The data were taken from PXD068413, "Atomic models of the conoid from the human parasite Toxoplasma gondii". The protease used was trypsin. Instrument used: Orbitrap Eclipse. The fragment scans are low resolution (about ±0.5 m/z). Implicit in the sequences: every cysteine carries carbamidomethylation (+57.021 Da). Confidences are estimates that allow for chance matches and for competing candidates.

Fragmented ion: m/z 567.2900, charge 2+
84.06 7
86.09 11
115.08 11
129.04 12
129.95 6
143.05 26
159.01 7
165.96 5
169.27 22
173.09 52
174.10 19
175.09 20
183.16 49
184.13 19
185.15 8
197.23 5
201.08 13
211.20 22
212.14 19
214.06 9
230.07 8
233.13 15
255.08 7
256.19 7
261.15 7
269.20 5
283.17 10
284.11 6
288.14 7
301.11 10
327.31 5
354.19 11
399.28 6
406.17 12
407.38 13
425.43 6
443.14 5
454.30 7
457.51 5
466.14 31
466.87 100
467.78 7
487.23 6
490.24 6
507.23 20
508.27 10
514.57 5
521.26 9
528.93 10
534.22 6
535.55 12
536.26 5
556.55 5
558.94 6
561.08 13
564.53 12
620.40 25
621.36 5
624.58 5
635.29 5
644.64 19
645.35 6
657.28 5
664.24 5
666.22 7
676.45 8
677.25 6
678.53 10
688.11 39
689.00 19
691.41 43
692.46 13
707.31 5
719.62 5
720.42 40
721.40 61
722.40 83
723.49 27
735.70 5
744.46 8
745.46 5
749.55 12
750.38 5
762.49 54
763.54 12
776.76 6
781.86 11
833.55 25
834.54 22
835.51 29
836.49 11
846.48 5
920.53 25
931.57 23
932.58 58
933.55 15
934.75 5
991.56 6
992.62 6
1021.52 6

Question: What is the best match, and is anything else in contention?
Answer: {"AAASAAALTCAR": "confident, 99%"}

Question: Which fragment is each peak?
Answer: 86.09 imm L/I; 115.08 a2; 143.05 b2; 175.09 y1; 214.06 b3; 283.17 b4-H2O; 301.11 b4; 354.19 b5-H2O; 406.17 y3; 443.14 b6; 490.24 y4-NH3; 507.23 y4; 620.40 y5; 621.36 y5 isotope; 691.41 y6; 692.46 y6 isotope; 744.46 y7-H2O; 762.49 y7; 763.54 y7 isotope; 833.55 y8; 920.53 y9; 991.56 y10

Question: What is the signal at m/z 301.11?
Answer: m/z 301.11 is labelled b4, which refers to the first 4 residues (AAAS), charge 1+.